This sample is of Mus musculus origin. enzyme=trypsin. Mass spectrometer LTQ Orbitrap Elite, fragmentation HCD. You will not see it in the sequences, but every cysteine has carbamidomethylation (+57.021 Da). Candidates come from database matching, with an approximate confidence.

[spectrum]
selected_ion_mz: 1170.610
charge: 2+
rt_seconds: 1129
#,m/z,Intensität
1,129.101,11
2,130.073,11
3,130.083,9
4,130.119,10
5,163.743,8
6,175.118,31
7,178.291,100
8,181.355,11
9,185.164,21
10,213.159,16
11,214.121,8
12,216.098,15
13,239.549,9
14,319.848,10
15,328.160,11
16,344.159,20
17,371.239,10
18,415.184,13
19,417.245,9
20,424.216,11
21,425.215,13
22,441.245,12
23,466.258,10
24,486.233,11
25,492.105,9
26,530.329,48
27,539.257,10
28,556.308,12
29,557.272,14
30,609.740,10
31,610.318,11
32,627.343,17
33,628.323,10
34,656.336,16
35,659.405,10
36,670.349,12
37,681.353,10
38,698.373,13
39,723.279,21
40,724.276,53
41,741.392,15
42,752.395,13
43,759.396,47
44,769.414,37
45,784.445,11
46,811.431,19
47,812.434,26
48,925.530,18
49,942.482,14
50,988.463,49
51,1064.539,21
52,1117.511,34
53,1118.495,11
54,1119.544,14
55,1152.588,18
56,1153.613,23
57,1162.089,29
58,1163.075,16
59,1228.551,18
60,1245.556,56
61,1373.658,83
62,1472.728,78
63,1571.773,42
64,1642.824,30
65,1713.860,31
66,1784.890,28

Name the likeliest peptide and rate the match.
VLSQQAAAVVKQEGGDNDLIER 0.99

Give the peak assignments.
175.118 = y_1, 417.245 = y_3, 530.329 = y_4, 759.396 = y_6, 988.463 = y_9, 1117.511 = y_10, 1245.556 = y_11, 1373.658 = y_12, 1472.728 = y_13, 1571.773 = y_14, 1642.824 = y_15, 1713.860 = y_16, 1784.890 = y_17, 1064.539 = y_20²⁺, 213.159 = b_2, 556.308 = b_5, 627.343 = b_6, 698.373 = b_7, 769.414 = b_8, 628.323 = y_5-NH3, 741.392 = y_6-H2O, 1228.551 = y_11-NH3, 610.318 = b_6-NH3, 681.353 = b_7-NH3, 752.395 = b_8-NH3, 185.164 = a_2, 1162.089 = prec-NH3²⁺, 216.098 = internal SQ, 328.160 = internal QQA

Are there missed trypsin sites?
1 skipped, after K11.

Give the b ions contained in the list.
b2, b5, b6, b7 and b8.

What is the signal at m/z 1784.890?
That peak, m/z 1784.890, is y_17: the last 17 residues (AAAVVKQEGGDNDLIER), charge 1+.